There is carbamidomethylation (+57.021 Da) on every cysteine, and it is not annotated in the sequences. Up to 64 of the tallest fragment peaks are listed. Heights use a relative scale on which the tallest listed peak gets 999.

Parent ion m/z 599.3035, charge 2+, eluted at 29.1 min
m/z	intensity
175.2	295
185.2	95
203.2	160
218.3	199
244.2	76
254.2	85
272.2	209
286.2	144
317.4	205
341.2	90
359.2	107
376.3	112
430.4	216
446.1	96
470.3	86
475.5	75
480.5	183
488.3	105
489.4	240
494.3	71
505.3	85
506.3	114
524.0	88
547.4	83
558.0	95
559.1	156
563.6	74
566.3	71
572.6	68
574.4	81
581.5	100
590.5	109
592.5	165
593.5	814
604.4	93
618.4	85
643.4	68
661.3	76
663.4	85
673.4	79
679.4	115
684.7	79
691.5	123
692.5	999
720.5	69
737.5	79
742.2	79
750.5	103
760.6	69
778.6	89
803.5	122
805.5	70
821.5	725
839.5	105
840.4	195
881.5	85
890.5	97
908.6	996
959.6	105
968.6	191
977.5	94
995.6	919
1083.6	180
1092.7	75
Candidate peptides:
1) DSSSEVYLVAK	0.99
PTMs: none | Calculated mass: 1196.5925 Da | Precursor error: -0.0 ppm | Intensity explained: 58% | Cleavages seen: 8 of 10 | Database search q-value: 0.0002 | Observed mass: 1196.592 Da | Residues whose order the peaks leave open: D1-S2, A10-K11
Marked peaks: y6 (692.5); y8 (908.6); y9 (995.6); y5 (593.5); y7 (821.5); a2 (175.2); y4 (430.4); b3-H2O (272.2); y3 (317.4); y2 (218.3); b2 (203.2); y7-H2O (803.5); b5 (506.3); p-H2O 2+ (590.5); b4-H2O (359.2); b5-H2O (488.3); b2-H2O (185.2); b8 (881.5)

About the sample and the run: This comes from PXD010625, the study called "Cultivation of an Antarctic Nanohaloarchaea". Conditions of this sample: run type: fraction series; organism: Candidatus Nanohaloarchaeum antarcticus with Halorubrum lacusprofundi (enrichment co-culture); material: cells (whole cell protein extract); extract: SDS-PAGE gel slice, in-gel trypsin digest; fraction: gel slice below 52 kDa. For digestion, trypsin was used. Spectra were acquired on Orbitrap Fusion Lumos. The fragment scans are low resolution (about ±0.5 m/z).